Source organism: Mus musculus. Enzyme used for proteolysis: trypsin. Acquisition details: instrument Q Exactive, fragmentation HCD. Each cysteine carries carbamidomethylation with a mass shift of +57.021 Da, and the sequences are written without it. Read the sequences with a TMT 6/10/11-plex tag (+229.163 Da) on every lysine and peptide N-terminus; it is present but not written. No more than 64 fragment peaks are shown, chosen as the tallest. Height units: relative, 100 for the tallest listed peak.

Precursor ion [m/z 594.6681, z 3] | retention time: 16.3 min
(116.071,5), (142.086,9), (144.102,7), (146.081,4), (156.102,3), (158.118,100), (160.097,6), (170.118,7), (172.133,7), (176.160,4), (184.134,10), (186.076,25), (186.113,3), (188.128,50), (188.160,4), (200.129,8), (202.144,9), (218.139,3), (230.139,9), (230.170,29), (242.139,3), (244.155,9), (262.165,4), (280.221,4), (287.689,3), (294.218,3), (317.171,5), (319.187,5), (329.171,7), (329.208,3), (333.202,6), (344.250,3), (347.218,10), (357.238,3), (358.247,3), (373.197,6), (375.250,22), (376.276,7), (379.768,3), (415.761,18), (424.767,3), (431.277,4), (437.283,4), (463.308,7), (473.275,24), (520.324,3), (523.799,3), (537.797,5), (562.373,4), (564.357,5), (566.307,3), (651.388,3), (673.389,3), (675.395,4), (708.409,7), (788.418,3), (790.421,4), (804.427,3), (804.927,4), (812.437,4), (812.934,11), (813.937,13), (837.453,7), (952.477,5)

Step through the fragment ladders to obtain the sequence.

For the precursor at m/z 594.6681 in charge state 3+, the neutral mass is 1780.982 Da.

y ions read from the C-terminal end; the starting point is water plus a proton (19.018):
y1 376.276: +357.258 = K(+229.16)
y2 463.308: +87.032 = S
y3 564.357: +101.049 = T
y4 651.388: +87.031 = S
y5 708.409: +57.021 = G
y6 837.453: +129.044 = E
y7 952.477: +115.024 = D
Remainder from the last y ion to MH+: 829.51 = a stretch of undetermined residues

Partial sequence: [829.51 Da]DEGSTSK.

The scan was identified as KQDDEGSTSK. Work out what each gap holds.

829.51 = (tmt)-K(tmt)QD (calculated 829.506)
The whole peptide comes to 1780.978 Da, against 1780.982 measured.

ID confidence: high
Fragment ions:
whole tag	230.170
b4++	473.275
b3++	415.761
y2	463.308
y5	708.409
y1	376.276
y6	837.453
b5++	537.797
y7	952.477
y3	564.357
b2++	358.247
b6++	566.307
y4	651.388
b1++	294.218